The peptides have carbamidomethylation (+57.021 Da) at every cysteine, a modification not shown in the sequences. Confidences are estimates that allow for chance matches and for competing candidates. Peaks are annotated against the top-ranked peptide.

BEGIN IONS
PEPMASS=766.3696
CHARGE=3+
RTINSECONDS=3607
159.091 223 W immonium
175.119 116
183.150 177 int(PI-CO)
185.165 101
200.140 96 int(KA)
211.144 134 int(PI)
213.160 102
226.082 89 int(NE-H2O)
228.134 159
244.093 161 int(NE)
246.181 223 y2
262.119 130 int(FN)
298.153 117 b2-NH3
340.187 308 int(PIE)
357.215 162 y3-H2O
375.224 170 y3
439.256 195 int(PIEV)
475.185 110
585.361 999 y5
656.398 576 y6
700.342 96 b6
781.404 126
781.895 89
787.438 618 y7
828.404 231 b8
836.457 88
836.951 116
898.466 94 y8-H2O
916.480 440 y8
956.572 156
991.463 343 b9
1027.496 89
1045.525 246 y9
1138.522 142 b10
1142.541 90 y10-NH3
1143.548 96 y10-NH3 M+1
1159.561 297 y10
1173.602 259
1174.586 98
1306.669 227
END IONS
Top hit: WKAANEAGYFNEEMAPIEVK
Estimated confidence: 99%
Alternative assignments: n/a
Chemical formula: C104H153N25O32S
Monoisotopic mass: 2296.0834 Da
Precursor mass error: +1.5 ppm
Source protein: 3-ketoacyl-CoA thiolase, mitochondrial (Acaa2, Q8BWT1)
Organism: Mus musculus
Neutral mass: 2296.087 Da

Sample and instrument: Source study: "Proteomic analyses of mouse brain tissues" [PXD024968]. Sample source (organism): Mus musculus. Tissue proteins run briefly into an SDS-PAGE gel, single band excised, trypsin digested; label-free shotgun LC-MS/MS on a Q Exactive HF; Mascot search against mouse SwissProt. Proteins were cut into peptides with trypsin. Fragmentation by HCD; spectra measured on Q Exactive HF.